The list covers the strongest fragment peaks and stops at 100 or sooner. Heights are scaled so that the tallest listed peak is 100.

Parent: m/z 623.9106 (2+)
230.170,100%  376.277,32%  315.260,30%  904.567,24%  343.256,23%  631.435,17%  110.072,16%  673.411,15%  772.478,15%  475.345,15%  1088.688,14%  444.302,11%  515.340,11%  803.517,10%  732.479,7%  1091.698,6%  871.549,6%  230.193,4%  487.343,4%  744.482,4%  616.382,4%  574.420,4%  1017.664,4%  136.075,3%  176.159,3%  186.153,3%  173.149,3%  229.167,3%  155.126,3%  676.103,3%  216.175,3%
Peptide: [+229.1629]-ITATGVVK[+229.1629]
Estimated confidence: 0.99
Other contenders: nothing close
Calculated mass: 1245.8062 Da | Precursor mass error: +0.3 ppm | Backbone bonds with an ion: 7 of 7 | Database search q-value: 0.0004 | Peptide ends: one end was not made by the enzyme
Peaks accounted for: 230.17 is whole tag | 376.28 is y1 | 315.26 is a1 | 904.57 is y7 | 343.26 is b1 | 631.44 is y4 | 673.41 is b5 | 772.48 is b6 | 475.35 is y2 | 444.30 is b2 | 515.34 is b3 | 803.52 is y6 | 732.48 is y5 | 871.55 is b7 | 487.34 is a3 | 744.48 is a6 | 616.38 is b4 | 574.42 is y3

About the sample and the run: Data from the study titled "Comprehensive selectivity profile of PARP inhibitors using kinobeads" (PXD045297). The sample derives from Homo sapiens. Proteins were cut into peptides with trypsin.